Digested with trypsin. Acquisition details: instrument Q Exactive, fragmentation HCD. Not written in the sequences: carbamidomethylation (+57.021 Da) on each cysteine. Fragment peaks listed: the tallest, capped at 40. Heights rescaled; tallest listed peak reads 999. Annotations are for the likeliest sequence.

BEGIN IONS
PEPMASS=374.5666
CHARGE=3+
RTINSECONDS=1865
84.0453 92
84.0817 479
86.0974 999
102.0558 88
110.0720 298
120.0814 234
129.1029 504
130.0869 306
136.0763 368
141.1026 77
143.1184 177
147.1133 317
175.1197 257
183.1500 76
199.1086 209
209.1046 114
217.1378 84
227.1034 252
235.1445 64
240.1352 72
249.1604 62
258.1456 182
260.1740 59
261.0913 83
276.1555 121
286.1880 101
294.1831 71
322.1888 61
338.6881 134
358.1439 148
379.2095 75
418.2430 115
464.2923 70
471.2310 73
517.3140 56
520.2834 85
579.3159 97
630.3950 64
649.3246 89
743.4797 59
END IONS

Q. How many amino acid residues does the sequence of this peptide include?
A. Number of residues: 11.

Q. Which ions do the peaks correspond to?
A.
y1	175.1197
y4	418.2430
y5	517.3140
y6	630.3950
y7	743.4797
y8 3+	294.1831
b4	379.2095
a2	143.1184
AHL internal	322.1888
immonium L/I	86.0974
immonium H	110.0720

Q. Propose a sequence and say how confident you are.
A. AVAHLLVATAR 0.99